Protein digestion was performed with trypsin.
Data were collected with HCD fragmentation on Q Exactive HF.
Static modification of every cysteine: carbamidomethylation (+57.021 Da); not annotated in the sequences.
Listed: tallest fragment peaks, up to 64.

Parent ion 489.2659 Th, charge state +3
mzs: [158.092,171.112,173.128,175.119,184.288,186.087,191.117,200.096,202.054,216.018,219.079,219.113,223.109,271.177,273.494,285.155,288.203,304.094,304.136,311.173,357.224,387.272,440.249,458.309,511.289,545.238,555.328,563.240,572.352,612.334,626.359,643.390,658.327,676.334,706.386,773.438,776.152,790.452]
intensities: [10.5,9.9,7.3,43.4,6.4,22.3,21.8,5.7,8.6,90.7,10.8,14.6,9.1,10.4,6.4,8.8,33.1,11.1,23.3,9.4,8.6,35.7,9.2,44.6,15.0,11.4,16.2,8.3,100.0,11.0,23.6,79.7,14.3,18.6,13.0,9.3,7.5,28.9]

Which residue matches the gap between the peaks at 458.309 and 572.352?
A gap of 114.043 fits asparagine (N), residue mass 114.043.

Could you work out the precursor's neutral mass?
That works out to 1464.776 Da: (m/z − 1.00728) × 3.

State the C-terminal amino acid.
R, arginine.

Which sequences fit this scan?
AM[+15.9949]SLSGLFANAVLR
Assignment confidence: 0.99

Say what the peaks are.
y5 572.352, y6 643.390, y4 458.309, y1 175.119, y3 387.272, y2 288.203, y7 790.452, y6-NH3 626.359, internal AN 186.087, internal FA-CO 191.117, b7 676.334, y5-NH3 555.328, internal FA 219.113, b7-H2O 658.327, b6-H2O 545.238, b7-CH4SO 612.334, b2 219.079, y1-NH3 158.092, y2-NH3 271.177, internal GL 171.112, y7-NH3 773.438, internal NAV 285.155

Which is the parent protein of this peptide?
Somatotropin (GH1, P01246), residues 30 to 43; the same sequence is also encoded elsewhere (other genes: 4).

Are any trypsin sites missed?
Zero.

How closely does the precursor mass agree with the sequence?
The m/z calculates to 489.2659, so the error is 0.0 ppm.

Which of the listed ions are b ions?
b2 and b7.